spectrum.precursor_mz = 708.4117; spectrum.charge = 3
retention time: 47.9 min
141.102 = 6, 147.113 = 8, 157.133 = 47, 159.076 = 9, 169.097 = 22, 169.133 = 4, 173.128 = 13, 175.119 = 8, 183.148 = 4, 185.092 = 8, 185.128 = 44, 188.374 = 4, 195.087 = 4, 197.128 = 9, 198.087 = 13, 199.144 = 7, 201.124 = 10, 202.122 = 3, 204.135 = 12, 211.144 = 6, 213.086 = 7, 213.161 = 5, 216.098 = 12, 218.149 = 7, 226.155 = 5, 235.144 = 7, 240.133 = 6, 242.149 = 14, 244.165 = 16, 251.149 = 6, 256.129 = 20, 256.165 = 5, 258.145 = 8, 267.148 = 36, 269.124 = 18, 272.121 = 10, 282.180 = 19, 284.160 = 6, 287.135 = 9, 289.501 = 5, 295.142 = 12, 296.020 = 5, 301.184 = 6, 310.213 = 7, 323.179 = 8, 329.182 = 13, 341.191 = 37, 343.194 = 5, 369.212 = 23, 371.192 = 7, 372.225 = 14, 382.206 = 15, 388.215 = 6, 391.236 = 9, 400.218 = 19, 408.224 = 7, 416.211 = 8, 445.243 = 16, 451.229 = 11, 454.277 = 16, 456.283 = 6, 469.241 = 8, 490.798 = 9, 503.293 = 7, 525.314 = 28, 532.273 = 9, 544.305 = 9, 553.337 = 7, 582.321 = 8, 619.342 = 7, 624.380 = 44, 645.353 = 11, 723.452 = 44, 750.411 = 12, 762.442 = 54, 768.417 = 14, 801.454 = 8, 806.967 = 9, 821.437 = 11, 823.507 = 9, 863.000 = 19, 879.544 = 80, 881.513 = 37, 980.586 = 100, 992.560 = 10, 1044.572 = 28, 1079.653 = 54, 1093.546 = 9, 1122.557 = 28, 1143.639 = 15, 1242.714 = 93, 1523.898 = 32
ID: LAGSALSPAIYVTGVVVALHGK
Match confidence: very high, 99%
Next best: none
Modifications: none; Formula: C98H163N25O27; Share of listed intensity explained: 73%; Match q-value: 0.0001
Fragment matches: 141.102 = PA-CO internal | 147.113 = y1 | 157.133 = a2 | 159.076 = SA internal | 169.097 = PA internal | 173.128 = LS-CO internal | 185.092 = SP internal | 185.128 = b2 | 195.087 = HG internal | 198.087 = AGS-H2O internal | 199.144 = VV internal | 201.124 = LS internal | 204.135 = y2 | 216.098 = AGS internal | 240.133 = VTG-H2O internal | 242.149 = b3 | 251.149 = LH internal | 256.129 = SPA internal | 256.165 = GVV internal | 258.145 = VTG internal | 282.180 = PAI internal | 287.135 = AGSA internal | 301.184 = a4 | 329.182 = b4 | 341.191 = y3 | 369.212 = ALSP internal | 372.225 = a5 | 382.206 = b5-H2O | 400.218 = b5 | 445.243 = PAIY internal | 454.277 = y4 | 490.798 = y10 2+ | 525.314 = y5 | 582.321 = b7-H2O | 624.380 = y6 | 723.452 = y7 | 750.411 = b9-H2O | 762.442 = y15 2+ | 768.417 = b9 | 879.544 = y9 | 881.513 = b10 | 980.586 = y10 | 1044.572 = b11 | 1079.653 = y11 | 1143.639 = b12 | 1242.714 = y12 | 1523.898 = y15

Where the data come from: Taxonomy: Arabidopsis thaliana. The sample: strain: PSB-D; material: cell suspension culture. Cleavage enzyme: trypsin. Note that the instrument was Q Exactive.